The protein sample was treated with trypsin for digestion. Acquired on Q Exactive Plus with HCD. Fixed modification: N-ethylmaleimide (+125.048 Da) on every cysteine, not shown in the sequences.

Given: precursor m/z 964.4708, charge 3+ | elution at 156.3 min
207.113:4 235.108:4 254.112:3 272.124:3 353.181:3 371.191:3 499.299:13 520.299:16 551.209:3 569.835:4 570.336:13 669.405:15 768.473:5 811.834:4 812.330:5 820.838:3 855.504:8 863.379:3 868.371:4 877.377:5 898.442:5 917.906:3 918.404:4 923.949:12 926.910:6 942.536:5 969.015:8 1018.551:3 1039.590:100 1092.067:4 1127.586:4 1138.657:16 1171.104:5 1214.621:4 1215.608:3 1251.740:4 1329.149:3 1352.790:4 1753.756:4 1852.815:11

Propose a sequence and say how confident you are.
FSDNSSAM[Oxidation]VGFDHQTIVPSSVVAPGAVR (confident, 99%)

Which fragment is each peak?
y11	1039.590
y12	1138.657
y11²⁺	520.299
y7	669.405
y5	499.299
y6	570.336
b17	1852.815
y9	855.504
y19²⁺	969.015
b17²⁺	926.910
y8	768.473
b16²⁺	877.377
y23²⁺	1171.104
b15-NH3²⁺	812.330
y10	942.536
y24²⁺	1214.621
y22²⁺	1127.586
b16	1753.756
y13	1251.740
y14	1352.790
y12²⁺	569.835
b17-NH3²⁺	918.404
y21²⁺	1092.067
b2	235.108
a2	207.113
b16-H2O²⁺	868.371
b15-H2O²⁺	811.834
internal PSS	272.124
y20²⁺	1018.551
y26²⁺	1329.149
b17-H2O²⁺	917.906
internal VPSS	371.191
internal PSS-H2O	254.112
b15²⁺	820.838
b5	551.209

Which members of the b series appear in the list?
b2, b5, b15, b16 and b17.

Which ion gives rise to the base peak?
m/z 1039.590 corresponds to y11, i.e. the last 11 residues (PSSVVAPGAVR), charge 1+.

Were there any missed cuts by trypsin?
No missed cleavages.

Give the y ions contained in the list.
y5, y6, y7, y8, y9, y10, y11, y12, y13, y14, y19, y20, y21, y22, y23, y24 and y26.